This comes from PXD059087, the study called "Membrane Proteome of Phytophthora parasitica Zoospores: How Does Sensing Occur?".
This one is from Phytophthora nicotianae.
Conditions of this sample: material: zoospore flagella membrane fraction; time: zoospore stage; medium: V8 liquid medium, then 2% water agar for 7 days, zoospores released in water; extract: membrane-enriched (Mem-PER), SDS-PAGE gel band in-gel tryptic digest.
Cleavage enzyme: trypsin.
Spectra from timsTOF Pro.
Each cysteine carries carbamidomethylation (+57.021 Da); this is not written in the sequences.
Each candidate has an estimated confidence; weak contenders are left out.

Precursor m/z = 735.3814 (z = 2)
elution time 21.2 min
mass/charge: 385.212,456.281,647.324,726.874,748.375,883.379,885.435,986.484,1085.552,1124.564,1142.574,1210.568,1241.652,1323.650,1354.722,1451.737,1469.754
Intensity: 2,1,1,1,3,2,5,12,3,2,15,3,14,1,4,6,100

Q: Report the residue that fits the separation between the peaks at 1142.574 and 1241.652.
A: Subtraction gives 99.078, which matches the residue mass of valine (V) (99.068).

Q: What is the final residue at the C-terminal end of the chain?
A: K, that is, lysine.

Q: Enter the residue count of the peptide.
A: The peptide has 13 residues.

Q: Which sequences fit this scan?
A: N[Deamidated]LVGVTHTEEELK
Reliability: confident, 98%
Runners-up: -

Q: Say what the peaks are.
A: b4+ (385.21) | y5+ (647.32) | prec-NH3++ (726.87) | y6+ (748.38) | y7+ (885.44) | y8+ (986.48) | y9+ (1085.55) | y10-H2O+ (1124.56) | y10+ (1142.57) | b11+ (1210.57) | y11+ (1241.65) | b12+ (1323.65) | y12+ (1354.72) | prec+ (1469.75)

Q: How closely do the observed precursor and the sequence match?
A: By calculation the m/z is 735.3777, which means an error of +5.0 ppm.

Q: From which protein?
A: Cytochrome c1 (AM587_10009228, A0A0W8CW94), residues 108 to 120; the same sequence is also encoded elsewhere (other genes: 3).

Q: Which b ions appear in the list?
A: b4, b11 and b12.

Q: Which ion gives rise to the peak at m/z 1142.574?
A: m/z 1142.574 = y10+; the last 10 residues (GVTHTEEELK), charge 1+.